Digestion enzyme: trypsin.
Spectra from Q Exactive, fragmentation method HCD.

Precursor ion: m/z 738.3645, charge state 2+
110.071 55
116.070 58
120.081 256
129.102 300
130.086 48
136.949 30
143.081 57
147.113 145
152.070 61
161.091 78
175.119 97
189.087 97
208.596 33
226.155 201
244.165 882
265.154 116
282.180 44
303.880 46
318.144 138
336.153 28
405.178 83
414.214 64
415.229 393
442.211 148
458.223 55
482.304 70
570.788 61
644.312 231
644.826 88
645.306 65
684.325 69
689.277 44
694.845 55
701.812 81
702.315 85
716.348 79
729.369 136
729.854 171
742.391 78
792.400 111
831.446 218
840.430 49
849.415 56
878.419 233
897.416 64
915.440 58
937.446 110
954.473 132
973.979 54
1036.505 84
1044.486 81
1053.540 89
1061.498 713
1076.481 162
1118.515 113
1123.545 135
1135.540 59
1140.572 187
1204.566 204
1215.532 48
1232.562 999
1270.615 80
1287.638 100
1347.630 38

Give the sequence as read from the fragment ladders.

Precursor m/z 738.3645 at 2+ works out to 1474.714 Da neutral mass.

Stepping through the y ions from the C-terminus, beginning from water plus a proton (19.018):
y1 147.113: +128.095 = K
y2 244.165: +97.052 = P
y4 415.229: +171.064 = tentatively G + N, order unknown
y? 684.325: +269.096 = a gap (residues unknown)
y? 840.430: +156.105 = R
y? 954.473: +114.043 = N
y? 1053.540: +99.067 = V
y? 1140.572: +87.032 = S
y? 1287.638: +147.066 = F
From the final y ion to the whole peptide (MH+): 188.08 = tentatively S + T, order unknown

b series, read from the N-terminus, starting from a proton (1.007):
b2 189.087: +188.080 = tentatively G + M, or S + T, order unknown
b3 336.153: +147.066 = F
b? 792.400: +456.247 = a gap (residues unknown)
b? 849.415: +57.015 = G
b? 1061.498: +212.083 = tentatively D + P, order unknown
b? 1118.515: +57.017 = G
b? 1232.562: +114.047 = N
Step from the final b ion to the whole peptide (MH+ - H2O): 225.15 = tentatively K + P, order unknown

So far the sequence reads <188.080>FSVNRG<212.083>GNPK, with masses in place of the unread parts.

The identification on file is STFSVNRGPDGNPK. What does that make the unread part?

ST weighs 188.080, for the gap of 188.080.
PD weighs 212.080, for the gap of 212.083.
Whole peptide: calculated 1474.716 Da, measured 1474.714.

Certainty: 99%
Identified fragments: y1+ +K at 147.113, y2+ +P at 244.165, y4+ +GN at 415.229, y7+ +GPD at 684.325, y8+ +R at 840.430, y9+ +N at 954.473, y10+ +V at 1053.540, y11+ +S at 1140.572, y11++ at 570.788, y12+ +F at 1287.638, y13++ +T at 694.845, b2+ +ST at 189.087, b3+ +F at 336.153, b7+ at 792.400, b8+ +G at 849.415, b10+ +PD at 1061.498, b11+ +G at 1118.515, b12+ +N at 1232.562, y1-H2O+ at 129.102, y1-NH3+ at 130.086, y2-H2O+ at 226.155, y9-NH3+ at 937.446, y10-NH3+ at 1036.505, y11-NH3+ at 1123.545, y12-NH3+ at 1270.615, b3-H2O+ at 318.144, b4-H2O+ at 405.178, b12-NH3+ at 1215.532, a2+ at 161.091, a12+ at 1204.566, p-NH3++ at 729.854, imm F at 120.081